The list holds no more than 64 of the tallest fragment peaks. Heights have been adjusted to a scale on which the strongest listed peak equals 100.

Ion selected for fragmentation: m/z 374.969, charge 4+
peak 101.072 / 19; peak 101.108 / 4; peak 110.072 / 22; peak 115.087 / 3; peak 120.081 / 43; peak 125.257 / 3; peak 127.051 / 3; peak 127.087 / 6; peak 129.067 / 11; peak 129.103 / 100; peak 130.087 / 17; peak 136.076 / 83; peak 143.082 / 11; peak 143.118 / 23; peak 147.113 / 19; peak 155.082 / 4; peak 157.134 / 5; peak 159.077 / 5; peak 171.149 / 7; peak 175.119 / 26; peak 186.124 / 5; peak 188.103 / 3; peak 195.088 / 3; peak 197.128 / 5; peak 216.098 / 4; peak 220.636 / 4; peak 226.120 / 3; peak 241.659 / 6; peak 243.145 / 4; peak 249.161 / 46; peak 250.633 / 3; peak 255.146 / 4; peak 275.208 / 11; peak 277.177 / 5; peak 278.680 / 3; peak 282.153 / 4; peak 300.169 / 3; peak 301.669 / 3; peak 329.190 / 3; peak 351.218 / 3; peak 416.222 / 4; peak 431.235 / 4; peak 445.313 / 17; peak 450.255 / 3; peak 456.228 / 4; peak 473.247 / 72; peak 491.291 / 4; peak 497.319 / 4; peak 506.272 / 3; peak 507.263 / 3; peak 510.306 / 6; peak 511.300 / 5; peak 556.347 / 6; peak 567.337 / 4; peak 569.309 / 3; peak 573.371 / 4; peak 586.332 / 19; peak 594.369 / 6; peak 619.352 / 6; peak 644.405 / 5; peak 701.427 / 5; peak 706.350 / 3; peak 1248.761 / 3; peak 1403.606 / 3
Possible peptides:
1) AGGKGPLNTGAQGIKK (90%)
Modified residues: none
Formula: C64H113N21O20
Monoisotopic mass: 1495.8471 Da
Matched intensity: 31%
Bond coverage: 7 of 15
Protein match: Translation machinery associated TMA7 (NCU07972, Q7S913)
Residues: 49-64
Protein's organism: Neurospora crassa
Precursor neutral mass: 1495.847 Da
What each peak is:
peak 101.072 / 19 a2; peak 101.108 / 4 Imm-K; peak 110.072 / 22 ?; peak 115.087 / 3 ?; peak 120.081 / 43 ?; peak 125.257 / 3 ?; peak 127.051 / 3 ?; peak 127.087 / 6 ?; peak 129.067 / 11 b2; peak 129.103 / 100 y1-H2O; peak 130.087 / 17 y1-NH3; peak 136.076 / 83 ?; peak 143.082 / 11 ?; peak 143.118 / 23 ?; peak 147.113 / 19 y1; peak 155.082 / 4 ?; peak 157.134 / 5 ?; peak 159.077 / 5 ?; peak 171.149 / 7 ?; peak 175.119 / 26 ?; peak 186.124 / 5 ?; peak 188.103 / 3 ?; peak 195.088 / 3 ?; peak 197.128 / 5 ?; peak 216.098 / 4 ?; peak 220.636 / 4 ?; peak 226.120 / 3 b6-NH3++; peak 241.659 / 6 ?; peak 243.145 / 4 ?; peak 249.161 / 46 ?; peak 250.633 / 3 ?; peak 255.146 / 4 ?; peak 275.208 / 11 y2; peak 277.177 / 5 ?; peak 278.680 / 3 y5-NH3++; peak 282.153 / 4 ?; peak 300.169 / 3 ?; peak 301.669 / 3 ?; peak 329.190 / 3 ?; peak 351.218 / 3 y7++; peak 416.222 / 4 ?; peak 431.235 / 4 ?; peak 445.313 / 17 y4; peak 450.255 / 3 y9-NH3++; peak 456.228 / 4 ?; peak 473.247 / 72 ?; peak 491.291 / 4 ?; peak 497.319 / 4 ?; peak 506.272 / 3 ?; peak 507.263 / 3 ?; peak 510.306 / 6 ?; peak 511.300 / 5 ?; peak 556.347 / 6 y5-NH3; peak 567.337 / 4 ?; peak 569.309 / 3 ?; peak 573.371 / 4 y5; peak 586.332 / 19 ?; peak 594.369 / 6 ?; peak 619.352 / 6 ?; peak 644.405 / 5 y6; peak 701.427 / 5 y7; peak 706.350 / 3 ?; peak 1248.761 / 3 ?; peak 1403.606 / 3 ?

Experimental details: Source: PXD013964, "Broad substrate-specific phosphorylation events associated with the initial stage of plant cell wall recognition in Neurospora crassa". Material from Neurospora crassa was analysed. Conditions of this sample: strain: FGSC 2489; genotype: wild type; medium: Vogel's salts, pre-grown on 2% sucrose; treatment: D-xylose; dose: 2 mM; time: 2 minute. Protein cleavage by trypsin. Instrument of acquisition: Q Exactive.